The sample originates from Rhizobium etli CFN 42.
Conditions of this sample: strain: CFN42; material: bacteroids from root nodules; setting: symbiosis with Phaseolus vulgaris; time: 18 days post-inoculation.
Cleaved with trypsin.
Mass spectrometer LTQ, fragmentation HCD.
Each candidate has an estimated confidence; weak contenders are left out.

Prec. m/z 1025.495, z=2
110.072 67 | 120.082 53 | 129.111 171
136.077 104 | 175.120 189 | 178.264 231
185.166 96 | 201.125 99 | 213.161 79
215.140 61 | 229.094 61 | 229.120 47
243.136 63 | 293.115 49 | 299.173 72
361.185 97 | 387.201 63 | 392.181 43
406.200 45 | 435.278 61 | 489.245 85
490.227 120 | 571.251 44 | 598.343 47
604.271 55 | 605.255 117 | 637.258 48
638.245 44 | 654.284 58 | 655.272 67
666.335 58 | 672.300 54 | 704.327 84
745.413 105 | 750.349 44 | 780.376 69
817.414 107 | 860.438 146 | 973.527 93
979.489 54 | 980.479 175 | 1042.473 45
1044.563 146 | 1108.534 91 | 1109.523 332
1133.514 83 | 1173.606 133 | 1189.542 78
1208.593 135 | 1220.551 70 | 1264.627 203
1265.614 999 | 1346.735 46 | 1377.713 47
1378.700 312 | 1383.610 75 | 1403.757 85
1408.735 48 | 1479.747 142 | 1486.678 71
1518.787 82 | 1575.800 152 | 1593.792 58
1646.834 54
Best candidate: DLNNNTIGVEYLVDQ[Deamidated]GER
Estimated confidence: high
Modifications: deamidation on Q15 | Chemical formula: C86H136N24O34 | Explained intensity: 54% | Cleavages seen: 14 of 17 | Protein: Outer membrane protein assembly factor BamA (omp1, Q2K8Y0) | Taxon: Rhizobium etli | Precursor neutral mass: 2048.975 Da
Interpreted peaks:
136.077	immonium Y
175.120	y1
185.166	int(LV-CO)
201.125	a2
213.161	int(LV)
215.140	int(TI)
229.094	int(NN)
229.120	b2
293.115	int(EY)
361.185	y3
406.200	int(EYL)
490.227	y4
571.251	b5
605.255	y5
654.284	b6-H2O
655.272	b6-NH3
672.300	b6
704.327	y6
817.414	y7
980.479	y8
1109.523	y9
1208.593	y10
1265.614	y11
1378.700	y12
1479.747	y13
1593.792	y14